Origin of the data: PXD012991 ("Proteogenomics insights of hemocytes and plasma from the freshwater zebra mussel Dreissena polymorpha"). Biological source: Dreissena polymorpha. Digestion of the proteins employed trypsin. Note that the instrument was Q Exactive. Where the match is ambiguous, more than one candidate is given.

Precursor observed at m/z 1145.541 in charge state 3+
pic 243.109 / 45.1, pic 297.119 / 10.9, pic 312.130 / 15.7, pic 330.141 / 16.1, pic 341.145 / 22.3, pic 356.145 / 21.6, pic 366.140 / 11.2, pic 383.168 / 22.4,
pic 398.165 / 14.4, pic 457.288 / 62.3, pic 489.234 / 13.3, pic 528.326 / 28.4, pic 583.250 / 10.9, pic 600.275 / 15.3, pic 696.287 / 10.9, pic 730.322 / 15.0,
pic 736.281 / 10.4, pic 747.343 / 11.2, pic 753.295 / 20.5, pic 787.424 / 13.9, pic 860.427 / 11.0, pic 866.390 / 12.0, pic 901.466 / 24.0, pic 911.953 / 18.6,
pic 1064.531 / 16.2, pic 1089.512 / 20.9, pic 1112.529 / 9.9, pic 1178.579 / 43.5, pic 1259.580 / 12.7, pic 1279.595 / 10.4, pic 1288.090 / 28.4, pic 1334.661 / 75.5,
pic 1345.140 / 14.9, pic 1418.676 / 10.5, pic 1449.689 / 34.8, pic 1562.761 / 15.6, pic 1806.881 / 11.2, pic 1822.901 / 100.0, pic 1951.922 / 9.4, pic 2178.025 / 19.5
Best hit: NQSAQAFLGPENPEEPYLDGVNYNC[+57.0215]VAPGKR (99%)
Modifications: carbamidomethylation on C25 | Matched intensity: 87% | Protein match: SMC hinge domain-containing protein (DPMN_121292, A0A9D4GPU6)
What each peak is:
y(4) 457.29
y(5) 528.33
y(7) 787.42
y(8) 901.47
y(9) 1064.53
y(10) 1178.58
y(12) 1334.66
y(13) 1449.69
y(14) 1562.76
y(16) 1822.90
y(16)++ 911.95
y(17) 1951.92
y(19) 2178.03
y(19)++ 1089.51
y(22)++ 1259.58
y(23)++ 1288.09
b(2) 243.11
b(3) 330.14
b(6) 600.28
b(7) 747.34
b(8) 860.43
y(23)-NH3++ 1279.60
b(3)-H2O 312.13
b(4)-H2O 383.17
b(6)-NH3 583.25
b(7)-NH3 730.32
int(PEN) 341.15
int(PEE) 356.15
int(GPEN) 398.17
int(PYLD) 489.23
int(PENPEE) 696.29